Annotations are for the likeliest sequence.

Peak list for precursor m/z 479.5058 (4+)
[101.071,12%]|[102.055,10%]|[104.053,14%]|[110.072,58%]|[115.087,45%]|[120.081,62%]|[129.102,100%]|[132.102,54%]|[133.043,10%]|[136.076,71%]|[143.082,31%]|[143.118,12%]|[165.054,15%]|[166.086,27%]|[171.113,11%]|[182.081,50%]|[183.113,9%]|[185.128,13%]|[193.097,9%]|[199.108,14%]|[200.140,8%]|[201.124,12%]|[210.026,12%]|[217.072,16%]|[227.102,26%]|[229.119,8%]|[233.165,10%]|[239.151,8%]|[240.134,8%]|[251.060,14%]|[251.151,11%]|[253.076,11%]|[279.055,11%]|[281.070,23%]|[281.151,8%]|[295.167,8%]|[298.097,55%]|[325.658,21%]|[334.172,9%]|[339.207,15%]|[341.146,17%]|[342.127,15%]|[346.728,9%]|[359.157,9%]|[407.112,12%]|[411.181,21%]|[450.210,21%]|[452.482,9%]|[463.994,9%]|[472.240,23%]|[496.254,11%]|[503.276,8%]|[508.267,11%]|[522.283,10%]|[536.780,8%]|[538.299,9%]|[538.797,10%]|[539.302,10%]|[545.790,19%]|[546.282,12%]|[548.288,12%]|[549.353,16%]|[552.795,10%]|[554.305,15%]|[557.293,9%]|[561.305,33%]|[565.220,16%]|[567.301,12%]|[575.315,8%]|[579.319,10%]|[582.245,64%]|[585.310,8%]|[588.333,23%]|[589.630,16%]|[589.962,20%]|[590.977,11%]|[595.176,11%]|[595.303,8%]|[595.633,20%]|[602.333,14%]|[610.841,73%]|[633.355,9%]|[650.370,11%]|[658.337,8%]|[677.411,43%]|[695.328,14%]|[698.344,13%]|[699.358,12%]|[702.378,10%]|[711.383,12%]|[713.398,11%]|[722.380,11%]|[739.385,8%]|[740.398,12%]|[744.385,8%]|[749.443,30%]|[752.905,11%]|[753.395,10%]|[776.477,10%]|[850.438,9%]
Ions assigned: immonium E = 102.055, immonium H = 110.072, y1 = 132.102, a1 = 133.043, y2-NH3 = 229.119, b2 = 298.097, int. PEN = 341.146, b3 = 411.181, y4 = 472.240, y9-NH3++ = 552.795, b14+++ = 557.293, y9++ = 561.305, b5-NH3 = 565.220, b5 = 582.245, b15+++ = 595.303, y10-NH3++ = 602.333, y10++ = 610.841, b11++ = 658.337, b6 = 695.328, b12++ = 722.380, y13++ = 752.905
Plausible peptides:
1. C[Carbamidomethyl]HLNGIVHRDLKPENL: 99%
PTMs: carbamidomethylation on C1; Calculated monoisotopic mass: 1913.9894 Da; Intensity explained: 29%; Bond coverage: 9 of 15; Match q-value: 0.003; Protein: Calcium/calmodulin-dependent protein kinase type II subunit delta (CAMK2D, Q13557); Protein positions: 127-142; Species: Homo sapiens; Neutral mass: 1913.994 Da; Residues the ladder does not order: C1-H2, N4-G5, H8-L11, P13-E14

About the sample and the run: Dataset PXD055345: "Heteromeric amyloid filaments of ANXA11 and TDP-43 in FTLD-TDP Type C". The sample was prepared from Homo sapiens. Sample details: material: prefrontal cortex, sarkosyl-insoluble filament extract; clinical group: FTLD-TDP type C; extract: sarkosyl-insoluble, chymotrypsin digest; fraction: 4. Digestion was done with chymotrypsin. Fragment spectra were generated by HCD and measured on Q Exactive Plus.